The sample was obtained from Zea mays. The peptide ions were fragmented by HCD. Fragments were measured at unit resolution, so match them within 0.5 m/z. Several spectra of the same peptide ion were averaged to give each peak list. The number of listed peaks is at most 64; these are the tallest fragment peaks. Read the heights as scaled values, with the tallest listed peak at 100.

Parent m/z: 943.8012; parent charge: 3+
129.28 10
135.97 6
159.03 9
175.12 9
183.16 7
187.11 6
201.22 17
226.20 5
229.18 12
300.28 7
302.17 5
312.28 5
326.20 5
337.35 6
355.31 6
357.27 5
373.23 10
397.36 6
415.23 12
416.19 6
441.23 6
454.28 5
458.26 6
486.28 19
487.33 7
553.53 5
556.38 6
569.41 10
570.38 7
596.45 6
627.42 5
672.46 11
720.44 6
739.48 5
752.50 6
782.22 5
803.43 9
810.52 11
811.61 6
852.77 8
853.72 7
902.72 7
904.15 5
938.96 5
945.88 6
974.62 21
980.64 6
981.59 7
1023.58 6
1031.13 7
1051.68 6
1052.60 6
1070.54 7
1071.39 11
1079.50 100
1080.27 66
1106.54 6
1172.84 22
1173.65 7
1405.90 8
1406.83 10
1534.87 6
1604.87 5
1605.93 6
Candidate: DLADAWPLGSVVAQ[Deamidated]GC[Carbamidomethyl]HAAVAAVWAHR (0.99)
Share of listed intensity explained: 57%
Cleavages seen: 18 of 26
Annotated peaks: 175.12 is y(1), 312.28 is y(2), 569.41 is y(4), 739.48 is y(6), 810.52 is y(7), 980.64 is y(9), 1051.68 is y(10), 1405.90 is y(13), 1534.87 is y(14), 1605.93 is y(15), 803.43 is y(15)(2+), 902.72 is y(17)(2+), 974.62 is y(19)(2+), 1031.13 is y(20)(2+), 1079.50 is y(21)(2+), 1172.84 is y(22)(2+), 229.18 is b(2), 300.28 is b(3), 415.23 is b(4), 486.28 is b(5), 672.46 is b(6), 1071.39 is y(21)-NH3(2+), 1406.83 is b(14)-H2O, 201.22 is a(2), 458.26 is a(5), 159.03 is immonium W, 487.33 is b(5)+i, 811.61 is y(7)+i